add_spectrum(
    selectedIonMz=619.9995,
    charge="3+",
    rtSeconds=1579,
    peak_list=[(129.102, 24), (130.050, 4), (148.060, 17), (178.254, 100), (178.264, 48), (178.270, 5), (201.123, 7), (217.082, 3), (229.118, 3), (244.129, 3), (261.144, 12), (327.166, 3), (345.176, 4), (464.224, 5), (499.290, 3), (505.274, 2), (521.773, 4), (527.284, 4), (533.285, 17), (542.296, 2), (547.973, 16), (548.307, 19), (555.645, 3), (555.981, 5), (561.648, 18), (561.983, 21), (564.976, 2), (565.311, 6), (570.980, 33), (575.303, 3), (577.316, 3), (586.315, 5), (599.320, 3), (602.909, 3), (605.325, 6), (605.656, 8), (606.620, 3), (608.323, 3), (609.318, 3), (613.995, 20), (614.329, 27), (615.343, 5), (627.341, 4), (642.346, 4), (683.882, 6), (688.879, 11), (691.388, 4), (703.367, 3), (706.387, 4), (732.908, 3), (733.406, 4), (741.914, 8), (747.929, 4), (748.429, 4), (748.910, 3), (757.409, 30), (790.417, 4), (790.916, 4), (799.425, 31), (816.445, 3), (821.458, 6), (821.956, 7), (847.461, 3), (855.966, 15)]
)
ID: TDKHFREKLQKADIE
P(correct): 0.99
Runners-up: none found
Precursor error: +1.2 ppm
Bonds covered: 12 of 14
Precursor neutral mass: 1856.977 Da
Residues whose order the peaks leave open: R6-K8
Annotated peaks:
m/z 148.060: y1
m/z 261.144: y2
m/z 575.303: y5
m/z 703.367: y6
m/z 816.445: y7
m/z 615.343: y10 2+
m/z 688.879: y11 2+
m/z 757.409: y12 2+
m/z 505.274: y12 3+
m/z 821.458: y13 2+
m/z 547.973: y13 3+
m/z 586.315: y14 3+
m/z 217.082: b2
m/z 345.176: b3
m/z 521.773: b8 2+
m/z 642.346: b10 2+
m/z 706.387: b11 2+
m/z 741.914: b12 2+
m/z 799.425: b13 2+
m/z 855.966: b14 2+
m/z 130.050: y1-H2O
m/z 327.166: b3-H2O
m/z 464.224: b4-H2O
m/z 732.908: b12-H2O 2+
m/z 733.406: b12-NH3 2+
m/z 790.417: b13-H2O 2+
m/z 790.916: b13-NH3 2+
m/z 847.461: b14-NH3 2+
m/z 613.995: precursor-H2O 3+
m/z 614.329: precursor-NH3 3+
m/z 499.290: internal EKLQ
m/z 548.307: y13 3+ isotope
m/z 821.956: y13 2+ isotope

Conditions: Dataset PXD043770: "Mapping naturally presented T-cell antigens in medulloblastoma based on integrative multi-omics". The sample derives from Homo sapiens. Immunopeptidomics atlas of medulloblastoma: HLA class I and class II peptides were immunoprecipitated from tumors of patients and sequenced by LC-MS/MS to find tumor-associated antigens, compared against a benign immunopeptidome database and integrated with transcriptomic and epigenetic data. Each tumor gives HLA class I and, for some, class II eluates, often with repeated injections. Which protease was used? None; the peptides were measured undigested. Instrument = Orbitrap Fusion Lumos; fragmentation = HCD.